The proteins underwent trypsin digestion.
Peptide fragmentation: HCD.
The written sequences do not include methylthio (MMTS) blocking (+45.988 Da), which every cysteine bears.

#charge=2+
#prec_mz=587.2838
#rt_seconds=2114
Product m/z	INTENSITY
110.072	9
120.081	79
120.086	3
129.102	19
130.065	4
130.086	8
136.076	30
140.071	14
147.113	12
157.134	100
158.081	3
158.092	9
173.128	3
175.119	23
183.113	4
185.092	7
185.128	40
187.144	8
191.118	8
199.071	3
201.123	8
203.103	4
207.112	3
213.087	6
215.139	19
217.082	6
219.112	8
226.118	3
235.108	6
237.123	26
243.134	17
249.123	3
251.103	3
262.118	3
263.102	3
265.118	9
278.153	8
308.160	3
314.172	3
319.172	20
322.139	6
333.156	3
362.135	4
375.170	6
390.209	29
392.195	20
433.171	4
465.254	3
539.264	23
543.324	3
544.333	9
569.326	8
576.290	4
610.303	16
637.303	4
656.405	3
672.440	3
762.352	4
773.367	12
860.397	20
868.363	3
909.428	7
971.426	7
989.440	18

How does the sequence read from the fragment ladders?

Precursor: m/z 587.2838; charge: 2+; neutral mass: 1172.553 Da.

The y-ion series, read from the C-terminus, with a start of 19.018 (water plus a proton):
y1 147.113: +128.095 = K
y2 278.153: +131.040 = M
y3 392.195: +114.042 = N
y4 539.264: +147.069 = F
y5 610.303: +71.039 = A
y6 773.367: +163.064 = Y
y7 860.397: +87.030 = S
y8 989.440: +129.043 = E
Between the last y ion and the whole peptide (MH+): 184.12 = a gap that fits A + L/I (order open)

The b series goes from the N-terminus, and its starting value is a proton (1.007):
b2 185.128: +184.121 = a gap that fits A + L/I (order open)
b3 314.172: +129.044 = E

These singly charged ions give only part of the sequence: (184.121 Da)ESYAFNMK.

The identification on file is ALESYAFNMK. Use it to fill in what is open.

AL weighs 184.121, for the gap of 184.121.
Calculated mass 1172.554 Da; observed 1172.553 Da.

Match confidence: high, 99%
Fragment annotation: 120.081 = immonium F | 129.102 = y1-H2O | 130.086 = y1-NH3 | 136.076 = immonium Y | 147.113 = y1 | 157.134 = a2 | 185.128 = b2 | 191.118 = internal AF-CO | 199.071 = internal ES-H2O | 207.112 = internal YA-CO | 215.139 = internal LE-CO | 217.082 = internal ES | 219.112 = internal AF | 235.108 = internal YA | 243.134 = internal LE | 251.103 = internal SY | 262.118 = internal FN | 278.153 = y2 | 314.172 = b3 | 322.139 = internal SYA | 333.156 = internal AFN | 375.170 = y3-NH3 | 392.195 = y3 | 539.264 = y4 | 610.303 = y5 | 773.367 = y6 | 860.397 = y7 | 971.426 = y8-H2O | 989.440 = y8